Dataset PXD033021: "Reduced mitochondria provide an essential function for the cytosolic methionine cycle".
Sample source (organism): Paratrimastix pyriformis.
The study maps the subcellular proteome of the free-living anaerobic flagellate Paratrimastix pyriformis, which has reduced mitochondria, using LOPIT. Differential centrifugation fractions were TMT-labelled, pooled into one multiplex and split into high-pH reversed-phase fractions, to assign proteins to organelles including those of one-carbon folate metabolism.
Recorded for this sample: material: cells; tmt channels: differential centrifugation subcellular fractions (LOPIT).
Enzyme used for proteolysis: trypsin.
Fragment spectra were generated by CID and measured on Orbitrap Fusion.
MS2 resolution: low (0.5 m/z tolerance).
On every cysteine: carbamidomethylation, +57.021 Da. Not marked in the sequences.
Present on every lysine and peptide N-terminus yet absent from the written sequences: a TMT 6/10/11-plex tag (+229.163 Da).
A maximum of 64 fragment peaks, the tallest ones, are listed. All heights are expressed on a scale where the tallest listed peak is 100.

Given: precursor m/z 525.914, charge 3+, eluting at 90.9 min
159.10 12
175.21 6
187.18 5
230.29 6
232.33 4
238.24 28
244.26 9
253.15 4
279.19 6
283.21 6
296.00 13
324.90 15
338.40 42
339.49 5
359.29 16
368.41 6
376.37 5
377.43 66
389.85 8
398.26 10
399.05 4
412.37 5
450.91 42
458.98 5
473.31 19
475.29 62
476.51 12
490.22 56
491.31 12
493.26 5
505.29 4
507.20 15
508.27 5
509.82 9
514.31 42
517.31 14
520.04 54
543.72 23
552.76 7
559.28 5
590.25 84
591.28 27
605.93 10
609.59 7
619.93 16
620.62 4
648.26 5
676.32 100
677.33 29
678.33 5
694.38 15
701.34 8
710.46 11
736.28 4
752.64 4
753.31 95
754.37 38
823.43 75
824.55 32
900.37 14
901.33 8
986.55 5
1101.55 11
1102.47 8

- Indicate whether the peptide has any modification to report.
  No.

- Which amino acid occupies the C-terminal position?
  Arginine, i.e. R.

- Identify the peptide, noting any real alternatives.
  EMWFYDHYR, 99%

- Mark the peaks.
  676.32: b3, 753.31: y5, 590.25: y4, 823.43: b4, 377.43: y5²⁺, 475.29: y3, 490.22: b2, 520.04: precursor-H2O³⁺, 450.91: y6²⁺, 754.37: y5 isotope, 824.55: b4 isotope, 677.33: b3 isotope, 238.24: y3²⁺, 591.28: y4 isotope, 543.72: y7²⁺, 619.93: b7²⁺, 359.29: b1, 900.37: y6, 296.00: y4²⁺, 159.10: imm(W), 491.31: b2 isotope, 1101.55: b6, 901.33: y6 isotope, 701.34: b8²⁺, 1102.47: b6 isotope, 175.21: y1, 986.55: b5, 648.26: a3, 412.37: b4²⁺, 736.28: y5-NH3

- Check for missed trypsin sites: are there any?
  No, none.